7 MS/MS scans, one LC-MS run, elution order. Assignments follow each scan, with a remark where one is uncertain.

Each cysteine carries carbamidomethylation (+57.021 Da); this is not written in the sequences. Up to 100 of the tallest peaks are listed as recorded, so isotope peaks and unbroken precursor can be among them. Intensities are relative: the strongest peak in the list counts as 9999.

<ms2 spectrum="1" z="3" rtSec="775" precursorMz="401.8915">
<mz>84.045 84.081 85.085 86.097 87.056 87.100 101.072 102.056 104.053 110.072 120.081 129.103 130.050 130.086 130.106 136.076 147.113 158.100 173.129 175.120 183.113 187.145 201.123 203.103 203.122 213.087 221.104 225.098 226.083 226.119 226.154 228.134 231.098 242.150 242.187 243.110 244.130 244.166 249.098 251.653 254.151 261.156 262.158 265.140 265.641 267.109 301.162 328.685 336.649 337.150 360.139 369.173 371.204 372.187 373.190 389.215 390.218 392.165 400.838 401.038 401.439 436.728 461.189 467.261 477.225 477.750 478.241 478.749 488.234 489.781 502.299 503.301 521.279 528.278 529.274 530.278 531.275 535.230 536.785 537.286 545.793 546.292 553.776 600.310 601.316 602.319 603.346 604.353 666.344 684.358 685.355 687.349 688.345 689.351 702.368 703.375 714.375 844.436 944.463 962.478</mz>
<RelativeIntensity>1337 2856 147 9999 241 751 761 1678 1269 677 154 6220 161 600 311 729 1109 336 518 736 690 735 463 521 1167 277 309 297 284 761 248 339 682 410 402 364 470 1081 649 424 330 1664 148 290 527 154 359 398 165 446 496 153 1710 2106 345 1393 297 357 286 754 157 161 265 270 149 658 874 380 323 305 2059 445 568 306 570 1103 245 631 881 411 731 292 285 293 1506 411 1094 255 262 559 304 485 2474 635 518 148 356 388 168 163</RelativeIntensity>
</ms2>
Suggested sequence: LKTEETLQNK
Confidence: very high, 99%
Protein: Kinectin (NEZAVI_LOCUS4771, A0A9P0ED43)
Neutral mass: 1202.653 Da
Stretches of unproven order: T3-E5
Fragment assignments: 86.097 is immonium L/I, 129.103 is y1-H2O, 84.081 is immonium K-NH3, 372.187 is y3-NH3, 502.299 is y4, 371.204 is y3-H2O, 102.056 is immonium E, 261.156 is y2, 601.316 is b5, 389.215 is y3, 84.045 is immonium E-H2O, 147.113 is y1, 603.346 is y5, 536.785 is y9-H2O 2+, 101.072 is immonium Q, 87.100 is immonium L/I 13C, 545.793 is y9 2+, 130.086 is y1-NH3, 529.274 is b9 2+, 684.358 is b6-H2O, 702.368 is b6, 360.139 is int. TEE, 244.130 is y2-NH3, 503.301 is y4 13C, 251.653 is y4 2+, 537.286 is y9-H2O 2+ 13C, 602.319 is b5 13C, 242.187 is b2, 301.162 is b5 2+, 714.375 is y6-H2O, 373.190 is y3-NH3 13C, 488.234 is int. KTEE, 130.106 is y1-H2O 13C, 685.355 is b6-H2O 13C, 390.218 is y3 13C, 546.292 is y9 2+ 13C, 461.189 is int. TEET, 604.353 is y5 13C, 87.056 is immonium N, 944.463 is y8-H2O, 962.478 is y8, 703.375 is b6 13C, 262.158 is y2 13C, 85.085 is immonium K-NH3 13C

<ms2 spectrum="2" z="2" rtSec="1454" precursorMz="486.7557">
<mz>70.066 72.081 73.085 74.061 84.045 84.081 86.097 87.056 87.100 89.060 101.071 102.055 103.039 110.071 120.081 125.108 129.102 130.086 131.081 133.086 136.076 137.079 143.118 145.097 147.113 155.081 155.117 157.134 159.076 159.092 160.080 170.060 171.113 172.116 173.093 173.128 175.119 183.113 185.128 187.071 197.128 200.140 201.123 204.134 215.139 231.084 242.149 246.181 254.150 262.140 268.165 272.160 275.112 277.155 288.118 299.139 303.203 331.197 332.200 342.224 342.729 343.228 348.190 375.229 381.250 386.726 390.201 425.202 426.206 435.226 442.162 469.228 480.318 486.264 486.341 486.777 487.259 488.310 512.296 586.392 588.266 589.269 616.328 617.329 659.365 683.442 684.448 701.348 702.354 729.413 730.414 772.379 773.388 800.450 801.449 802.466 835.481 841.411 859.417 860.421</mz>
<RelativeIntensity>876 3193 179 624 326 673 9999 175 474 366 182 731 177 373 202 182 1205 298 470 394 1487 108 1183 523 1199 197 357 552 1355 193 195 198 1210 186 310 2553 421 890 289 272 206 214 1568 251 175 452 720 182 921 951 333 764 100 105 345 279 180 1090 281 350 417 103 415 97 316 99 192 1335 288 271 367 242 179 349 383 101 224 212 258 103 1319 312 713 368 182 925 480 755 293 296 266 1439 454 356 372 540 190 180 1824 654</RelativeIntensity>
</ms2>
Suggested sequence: LSALYYDK
Confidence: very high, 99%
Protein: Phenylalanine--tRNA ligase beta subunit (NEZAVI_LOCUS14094, A0A9P0HQ38)
Neutral mass: 971.497 Da
Stretches of unproven order: none
Fragment assignments: 86.097 is immonium L/I, 173.128 is a2, 859.417 is y7, 201.123 is b2, 136.076 is immonium Y, 772.379 is y6, 159.076 is int. SA, 425.202 is y3, 588.266 is y4, 129.102 is y1-H2O, 147.113 is y1, 262.140 is y2, 254.150 is b3-H2O, 183.113 is b2-H2O, 272.160 is b3, 701.348 is y5, 84.081 is immonium K-NH3, 860.421 is y7 13C, 157.134 is int. AL-CO, 87.100 is immonium L/I 13C, 131.081 is int. SA-CO, 773.388 is y6 13C, 348.190 is int. ALY, 442.162 is int. YYD, 589.269 is y4 13C, 130.086 is y1-NH3, 702.354 is y5 13C, 185.128 is int. AL, 426.206 is y3 13C, 435.226 is int. SALY, 160.080 is int. SA 13C, 841.411 is y7-H2O, 137.079 is immonium Y 13C, 277.155 is int. LY

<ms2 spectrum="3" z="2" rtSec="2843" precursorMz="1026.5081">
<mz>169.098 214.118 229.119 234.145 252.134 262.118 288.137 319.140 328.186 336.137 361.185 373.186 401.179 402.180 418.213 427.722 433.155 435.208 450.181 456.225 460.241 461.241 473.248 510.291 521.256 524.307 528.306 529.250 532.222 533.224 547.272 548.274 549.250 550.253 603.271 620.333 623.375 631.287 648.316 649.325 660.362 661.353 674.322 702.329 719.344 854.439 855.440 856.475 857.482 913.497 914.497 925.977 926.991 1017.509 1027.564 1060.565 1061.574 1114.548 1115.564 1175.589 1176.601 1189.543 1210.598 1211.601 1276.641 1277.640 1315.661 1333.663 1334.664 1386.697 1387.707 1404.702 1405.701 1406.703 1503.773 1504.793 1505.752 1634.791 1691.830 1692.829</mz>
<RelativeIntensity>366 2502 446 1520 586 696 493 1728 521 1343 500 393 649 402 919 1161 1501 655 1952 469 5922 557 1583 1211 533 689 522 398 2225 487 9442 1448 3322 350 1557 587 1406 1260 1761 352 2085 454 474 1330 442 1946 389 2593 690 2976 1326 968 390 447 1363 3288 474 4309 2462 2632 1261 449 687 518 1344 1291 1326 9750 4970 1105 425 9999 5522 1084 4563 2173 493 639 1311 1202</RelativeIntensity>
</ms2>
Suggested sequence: VNFGMVAGTDFGPVISPESK
Confidence: very high, 98%
Protein: Probable methylmalonate-semialdehyde/malonate-semialdehyde dehydrogenase [acylating], mitochondrial (NEZAVI_LOCUS867, A0A9P0H1Z5)
Neutral mass: 2051.002 Da
Stretches of unproven order: V1-N2, P13-V14, P17-E18, S19-K20
Fragment assignments: 1404.702 is y14, 1333.663 is y13, 547.272 is y5, 460.241 is y4, 1405.701 is y14 13C, 1334.664 is y13 13C, 1503.773 is y15, 549.250 is b5, 1060.565 is y10, 913.497 is y9, 1175.589 is y11, 856.475 is y8, 214.118 is b2, 532.222 is b5-NH3, 660.362 is y6, 450.181 is int. NFGM, 648.316 is b6, 319.140 is int. NFG, 234.145 is y2, 548.274 is y5 13C, 1276.641 is y12, 336.137 is int. FGM, 702.329 is b7-NH3, 914.497 is y9 13C, 1315.661 is y13-H2O, 1691.830 is y17, 1277.640 is y12 13C, 1176.601 is y11 13C, 631.287 is b6-NH3, 1692.829 is y17 13C, 1386.697 is y14-H2O, 1406.703 is y14 13C2, 418.213 is b4, 262.118 is int. NF, 857.482 is y8 13C, 435.208 is int. FGMV, 401.179 is b4-NH3, 1634.791 is y16, 461.241 is y4 13C, 521.256 is a5, 361.185 is b3, 1505.752 is b15, 288.137 is int. GMV, 533.224 is b5-NH3 13C, 1061.574 is y10 13C, 1017.509 is parent-H2O 2+, 719.344 is b7, 1387.707 is y14-H2O 13C, 649.325 is b6 13C, 550.253 is b5 13C

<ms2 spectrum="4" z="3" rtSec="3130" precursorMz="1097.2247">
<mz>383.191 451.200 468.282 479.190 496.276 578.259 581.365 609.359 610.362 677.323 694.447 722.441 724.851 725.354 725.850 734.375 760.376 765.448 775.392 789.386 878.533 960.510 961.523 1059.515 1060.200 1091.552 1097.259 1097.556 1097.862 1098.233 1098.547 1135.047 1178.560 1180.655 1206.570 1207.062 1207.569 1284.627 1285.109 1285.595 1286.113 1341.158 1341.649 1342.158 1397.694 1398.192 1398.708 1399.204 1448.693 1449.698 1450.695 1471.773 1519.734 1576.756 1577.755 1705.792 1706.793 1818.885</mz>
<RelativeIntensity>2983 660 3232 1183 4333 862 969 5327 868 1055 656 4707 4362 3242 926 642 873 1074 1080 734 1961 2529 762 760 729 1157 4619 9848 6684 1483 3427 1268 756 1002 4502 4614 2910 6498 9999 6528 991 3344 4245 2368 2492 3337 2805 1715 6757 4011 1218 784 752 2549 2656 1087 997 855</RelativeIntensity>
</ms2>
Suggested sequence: LPDGLLIGVGSSAYQIEGAPFEDGKGESVIDR
Confidence: high, 90%
Protein: Uncharacterized protein (NEZAVI_LOCUS10987, A0A9P0MR99)
Neutral mass: 3288.652 Da
Stretches of unproven order: L1-G4, G8-V9, G10-A13, Y14-Q15, P20-D23, G24-K25, G26-R32
Fragment assignments: 1448.693 is y13, 609.359 is b6, 722.441 is b7, 1207.062 is y23 2+ 13C, 1206.570 is y23 2+, 724.851 is y13 2+, 496.276 is b5, 1341.649 is y26 2+ 13C, 1449.698 is y13 13C, 1341.158 is y26 2+, 1398.192 is y27 2+ 13C, 725.354 is y13 2+ 13C, 468.282 is a5, 383.191 is b4, 1207.569 is y23 2+ 13C2, 1577.755 is y15 13C, 1576.756 is y15, 960.510 is y9, 1397.694 is y27 2+, 1342.158 is y26 2+ 13C2, 878.533 is b9, 1450.695 is y13 13C2, 1091.552 is parent-NH3 3+, 1705.792 is y16, 775.392 is y7, 1180.655 is b13, 1706.793 is y16 13C, 581.365 is a6, 725.850 is y13 2+ 13C2, 760.376 is y14 2+, 610.362 is b6 13C, 1818.885 is y17, 1471.773 is b15, 1519.734 is y14, 694.447 is a7

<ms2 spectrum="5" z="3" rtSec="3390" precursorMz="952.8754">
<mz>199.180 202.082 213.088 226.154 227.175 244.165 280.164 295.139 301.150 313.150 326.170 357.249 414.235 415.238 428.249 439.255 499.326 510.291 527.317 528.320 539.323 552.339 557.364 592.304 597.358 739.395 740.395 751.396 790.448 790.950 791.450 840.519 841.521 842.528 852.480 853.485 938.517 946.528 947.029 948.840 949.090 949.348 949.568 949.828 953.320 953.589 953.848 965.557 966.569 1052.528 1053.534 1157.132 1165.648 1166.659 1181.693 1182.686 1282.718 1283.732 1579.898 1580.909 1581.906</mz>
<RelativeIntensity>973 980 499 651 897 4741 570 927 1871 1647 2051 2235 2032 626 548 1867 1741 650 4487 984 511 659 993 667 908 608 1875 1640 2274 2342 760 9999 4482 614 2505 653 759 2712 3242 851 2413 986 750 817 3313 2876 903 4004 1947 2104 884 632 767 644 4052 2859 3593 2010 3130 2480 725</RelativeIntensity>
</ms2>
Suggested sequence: IISNVPDLLPSQPSLTGGNLPSVSILPK
Confidence: high, 90%
Protein: Uncharacterized protein (NEZAVI_LOCUS11039, A0A9P0MP64)
Neutral mass: 2855.604 Da
Stretches of unproven order: S3-N4, P6-D7, P10-Q12, P13-T16, G17-L20, P21-V23, S24-I25, P27-K28
Fragment assignments: 840.519 is y8, 244.165 is y2, 527.317 is b5, 841.521 is y8 13C, 1181.693 is y12, 965.557 is b9, 947.029 is y19 2+ 13C, 1579.898 is y16, 1182.686 is y12 13C, 946.528 is y19 2+, 852.480 is b8, 1580.909 is y16 13C, 790.950 is y16 2+ 13C, 790.448 is y16 2+, 357.249 is y3, 326.170 is int. PDL, 414.235 is int. ISNV, 966.569 is b9 13C, 301.150 is int. SNV, 439.255 is int. PDLL, 499.326 is a5, 313.150 is int. PSQ, 557.364 is y5, 528.320 is b5 13C, 202.082 is int. SN, 199.180 is a2, 295.139 is int. PSQ-H2O, 597.358 is int. PSVSIL, 227.175 is b2, 1165.648 is y23 2+, 791.450 is y16 2+ 13C2, 1581.906 is y16 13C2, 853.485 is b8 13C, 226.154 is y2-H2O, 510.291 is b5-NH3, 1157.132 is y23-NH3 2+, 415.238 is int. ISNV 13C, 842.528 is y8 13C2, 739.395 is b7, 428.249 is b4, 213.088 is int. PD

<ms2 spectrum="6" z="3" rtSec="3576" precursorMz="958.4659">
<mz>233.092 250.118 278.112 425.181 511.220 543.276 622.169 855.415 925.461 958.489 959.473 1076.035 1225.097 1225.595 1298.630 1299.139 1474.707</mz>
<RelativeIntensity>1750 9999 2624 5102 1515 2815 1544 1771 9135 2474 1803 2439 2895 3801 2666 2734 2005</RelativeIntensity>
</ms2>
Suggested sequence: NYFAEVEQIAFSPAHMIPGVEPSPDK
Confidence: low, 60%
Neutral mass: 2872.376 Da
Fragment assignments: 250.118 is a2, 925.461 is y9, 425.181 is b3, 1225.595 is y23 2+ 13C, 1225.097 is y23 2+, 543.276 is y5, 1299.139 is y24 2+ 13C, 1298.630 is y24 2+, 278.112 is b2, 1474.707 is y14, 511.220 is int. YFAE

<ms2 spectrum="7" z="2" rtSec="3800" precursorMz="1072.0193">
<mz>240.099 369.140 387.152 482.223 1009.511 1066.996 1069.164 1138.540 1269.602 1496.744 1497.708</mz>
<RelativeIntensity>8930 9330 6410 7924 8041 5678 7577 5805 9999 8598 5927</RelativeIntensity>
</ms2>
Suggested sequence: EQELFNLMESEDFLSALK
Confidence: high, 90%
Protein: U3 small nucleolar RNA-associated protein 13 C-terminal domain-containing protein (NEZAVI_LOCUS5238, A0A9P0EAX9)
Neutral mass: 2142.024 Da
Stretches of unproven order: E1-E3, L4-F5, N6-L7, S10-K18
Fragment assignments: 1269.602 is y11, 369.140 is b3-H2O, 240.099 is b2-H2O, 1496.744 is y13, 1009.511 is y9, 482.223 is b4-H2O, 387.152 is b3, 1138.540 is y10

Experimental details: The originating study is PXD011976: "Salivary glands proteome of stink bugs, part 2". The origin of the sample is Nezara viridula. Experimental condition: material: salivary glands; sex and stage: mature female; extract: soluble protein extract, trypsin digest. Proteolytic enzyme: trypsin. Instrument of acquisition: Q Exactive Plus.